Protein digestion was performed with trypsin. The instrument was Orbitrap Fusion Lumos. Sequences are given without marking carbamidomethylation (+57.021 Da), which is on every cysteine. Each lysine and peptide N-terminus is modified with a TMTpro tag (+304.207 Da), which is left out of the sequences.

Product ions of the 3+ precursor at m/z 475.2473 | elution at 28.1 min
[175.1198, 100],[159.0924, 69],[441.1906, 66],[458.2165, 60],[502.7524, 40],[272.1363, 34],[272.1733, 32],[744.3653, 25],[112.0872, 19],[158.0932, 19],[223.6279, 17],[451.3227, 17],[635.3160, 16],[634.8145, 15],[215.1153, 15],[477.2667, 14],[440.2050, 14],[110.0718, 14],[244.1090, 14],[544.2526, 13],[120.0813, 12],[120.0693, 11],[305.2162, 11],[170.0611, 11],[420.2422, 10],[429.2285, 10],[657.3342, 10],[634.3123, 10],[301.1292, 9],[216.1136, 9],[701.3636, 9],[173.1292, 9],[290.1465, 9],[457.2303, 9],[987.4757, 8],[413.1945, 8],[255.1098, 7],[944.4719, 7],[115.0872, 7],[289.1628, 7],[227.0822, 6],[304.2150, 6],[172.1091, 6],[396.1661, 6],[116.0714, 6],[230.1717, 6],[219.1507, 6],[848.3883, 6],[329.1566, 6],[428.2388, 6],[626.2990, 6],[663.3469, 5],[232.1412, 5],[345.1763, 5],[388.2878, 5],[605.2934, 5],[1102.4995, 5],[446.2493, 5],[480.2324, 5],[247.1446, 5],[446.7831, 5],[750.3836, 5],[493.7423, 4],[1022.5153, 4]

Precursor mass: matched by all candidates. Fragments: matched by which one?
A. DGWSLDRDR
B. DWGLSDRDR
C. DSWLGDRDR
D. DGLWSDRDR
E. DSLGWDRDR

The answer is A. Matched b and y ions per candidate: 9 for A, 7 for B, 6 for C, 7 for D and 6 for E.

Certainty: 0.99
Assigned peaks:
y1+: 175.1198
immonium W: 159.0924
y8++: 502.7524
y2-H2O+: 272.1363
y6-NH3+: 744.3653
immonium R-NH3: 112.0872
y1-NH3+: 158.0932
y3++: 223.6279
y3-NH3++: 215.1153
b2+: 477.2667
internal GW: 244.1090
y4-NH3+: 544.2526
tag ion: 305.2162
b1+: 420.2422
y3-NH3+: 429.2285
y5-NH3+: 657.3342
internal GW-CO: 216.1136
y2+: 290.1465
y8-NH3+: 987.4757
y3-H2O+: 428.2388
b3+: 663.3469
y3+: 446.2493
b4+: 750.3836
y8-H2O++: 493.7423